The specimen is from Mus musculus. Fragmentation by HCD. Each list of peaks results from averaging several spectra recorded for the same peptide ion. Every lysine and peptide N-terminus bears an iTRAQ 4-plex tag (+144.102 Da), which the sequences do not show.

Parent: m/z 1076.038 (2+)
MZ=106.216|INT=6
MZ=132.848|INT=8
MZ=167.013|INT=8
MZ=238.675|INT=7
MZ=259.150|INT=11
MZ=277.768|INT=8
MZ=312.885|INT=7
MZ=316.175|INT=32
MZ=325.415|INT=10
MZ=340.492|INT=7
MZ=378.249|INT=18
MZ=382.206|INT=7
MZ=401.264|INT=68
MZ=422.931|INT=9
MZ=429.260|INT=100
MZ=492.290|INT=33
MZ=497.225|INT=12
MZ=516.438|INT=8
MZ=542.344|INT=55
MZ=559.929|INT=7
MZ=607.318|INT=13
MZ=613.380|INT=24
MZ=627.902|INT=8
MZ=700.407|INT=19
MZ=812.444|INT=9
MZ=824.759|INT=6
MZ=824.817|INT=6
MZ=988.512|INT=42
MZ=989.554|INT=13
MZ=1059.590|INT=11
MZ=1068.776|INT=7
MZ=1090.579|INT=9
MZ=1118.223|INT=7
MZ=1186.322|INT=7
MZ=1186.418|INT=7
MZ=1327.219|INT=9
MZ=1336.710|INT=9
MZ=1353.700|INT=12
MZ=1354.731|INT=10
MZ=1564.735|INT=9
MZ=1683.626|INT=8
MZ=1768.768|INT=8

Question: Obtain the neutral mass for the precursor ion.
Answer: Neutral mass = 2 × (m/z − 1.00728) = 2150.061 Da.

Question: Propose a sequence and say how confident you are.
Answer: NGILASPQS(ph)APGNLDNSK
ID confidence: 0.95
Not ruled out: NGILAS(ph)PQSAPGNLDNSK (0.05)
The fragments leave the site open.

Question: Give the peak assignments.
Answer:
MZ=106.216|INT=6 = n/a
MZ=132.848|INT=8 = n/a
MZ=167.013|INT=8 = n/a
MZ=238.675|INT=7 = n/a
MZ=259.150|INT=11 = b1
MZ=277.768|INT=8 = n/a
MZ=312.885|INT=7 = n/a
MZ=316.175|INT=32 = b2
MZ=325.415|INT=10 = n/a
MZ=340.492|INT=7 = n/a
MZ=378.249|INT=18 = y2
MZ=382.206|INT=7 = PGNL internal
MZ=401.264|INT=68 = a3
MZ=422.931|INT=9 = n/a
MZ=429.260|INT=100 = b3
MZ=492.290|INT=33 = y3
MZ=497.225|INT=12 = n/a
MZ=516.438|INT=8 = n/a
MZ=542.344|INT=55 = b4
MZ=559.929|INT=7 = n/a
MZ=607.318|INT=13 = y4
MZ=613.380|INT=24 = b5
MZ=627.902|INT=8 = n/a
MZ=700.407|INT=19 = b6
MZ=812.444|INT=9 = n/a
MZ=824.759|INT=6 = n/a
MZ=824.817|INT=6 = n/a
MZ=988.512|INT=42 = y8
MZ=989.554|INT=13 = n/a
MZ=1059.590|INT=11 = n/a
MZ=1068.776|INT=7 = n/a
MZ=1090.579|INT=9 = n/a
MZ=1118.223|INT=7 = n/a
MZ=1186.322|INT=7 = n/a
MZ=1186.418|INT=7 = n/a
MZ=1327.219|INT=9 = n/a
MZ=1336.710|INT=9 = n/a
MZ=1353.700|INT=12 = y12-H3PO4
MZ=1354.731|INT=10 = n/a
MZ=1564.735|INT=9 = n/a
MZ=1683.626|INT=8 = n/a
MZ=1768.768|INT=8 = n/a

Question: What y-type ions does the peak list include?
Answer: y2, y3, y4 and y8.

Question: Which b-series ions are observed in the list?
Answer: b1, b2, b3, b4, b5 and b6.